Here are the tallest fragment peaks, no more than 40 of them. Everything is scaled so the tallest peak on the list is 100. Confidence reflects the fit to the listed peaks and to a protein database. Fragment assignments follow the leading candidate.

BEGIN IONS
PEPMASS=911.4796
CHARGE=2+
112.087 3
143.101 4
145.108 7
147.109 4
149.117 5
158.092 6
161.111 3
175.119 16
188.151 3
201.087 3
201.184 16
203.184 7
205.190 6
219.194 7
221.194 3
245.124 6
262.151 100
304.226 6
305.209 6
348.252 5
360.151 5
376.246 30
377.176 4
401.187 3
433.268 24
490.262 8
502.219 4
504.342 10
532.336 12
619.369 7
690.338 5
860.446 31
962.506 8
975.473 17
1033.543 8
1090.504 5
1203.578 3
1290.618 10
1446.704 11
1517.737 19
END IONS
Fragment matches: y1 175.119; y2 262.151; y3 377.176; y4 490.262; y6 690.338; y8 860.446; y9 975.473; y10 1090.504; y11 1203.578; y12 1290.618; y14 1446.704; b1 376.246; b2 433.268; b3 532.336; b4 619.369; b7 962.506; b8 1033.543; y1-NH3 158.092; y2-NH3 245.124; y3-NH3 360.151; a1 348.252; a3 504.342; internal AE 201.087; imm. R-NH3 112.087; cleaved tag 305.209
Peptide: (+304.21)-AGVSLDDAVAELDSR - 0.99
Mods: an iTRAQ 8-plex tag on the N-terminus | Chemical formula: C69[13C]7H128N21[15N]O29 | Calculated monoisotopic mass: 1820.9423 Da | Precursor error: +1.3 ppm | Share of listed intensity explained: 78% | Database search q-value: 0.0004 | Neutral mass: 1820.945 Da | Order not fixed by the main ion series: A10-E11

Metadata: Origin (species): Phaeodactylum tricornutum. Sample conditions: material: cells. For digestion, trypsin was used. Tandem mass spectra were obtained on LTQ Orbitrap Velos.